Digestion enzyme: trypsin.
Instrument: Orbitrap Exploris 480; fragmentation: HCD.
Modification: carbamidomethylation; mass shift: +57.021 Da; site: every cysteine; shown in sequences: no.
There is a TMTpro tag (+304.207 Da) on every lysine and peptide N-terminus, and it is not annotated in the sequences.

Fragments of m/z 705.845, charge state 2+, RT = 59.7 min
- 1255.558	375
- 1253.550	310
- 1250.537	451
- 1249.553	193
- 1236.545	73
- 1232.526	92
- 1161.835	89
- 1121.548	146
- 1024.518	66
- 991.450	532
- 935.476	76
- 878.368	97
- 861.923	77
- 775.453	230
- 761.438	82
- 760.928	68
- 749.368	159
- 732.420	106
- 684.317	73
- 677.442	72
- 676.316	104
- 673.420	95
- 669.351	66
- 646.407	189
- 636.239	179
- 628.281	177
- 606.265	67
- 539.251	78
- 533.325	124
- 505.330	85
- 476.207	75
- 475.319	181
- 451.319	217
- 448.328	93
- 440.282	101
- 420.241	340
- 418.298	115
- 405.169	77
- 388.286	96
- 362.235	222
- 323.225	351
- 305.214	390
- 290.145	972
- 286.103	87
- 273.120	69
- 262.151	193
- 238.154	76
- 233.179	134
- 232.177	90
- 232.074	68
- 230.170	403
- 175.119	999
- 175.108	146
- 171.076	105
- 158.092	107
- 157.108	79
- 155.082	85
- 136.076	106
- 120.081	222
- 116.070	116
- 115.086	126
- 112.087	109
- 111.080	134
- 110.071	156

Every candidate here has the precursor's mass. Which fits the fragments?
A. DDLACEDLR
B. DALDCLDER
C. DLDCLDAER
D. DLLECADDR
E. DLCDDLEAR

D, that is, DLLECADDR.

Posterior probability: 99%
Interpreted peaks:
175.119	y1
290.145	y2
991.450	y8
305.214	tag ion
420.241	b1
775.453	b4
646.407	b3
636.239	y5
1121.548	b7
533.325	b2
112.087	immonium R-NH3
158.092	y1-NH3
878.368	y7
505.330	a2
157.108	y1-H2O
405.169	y3
935.476	b5
476.207	y4
273.120	y2-NH3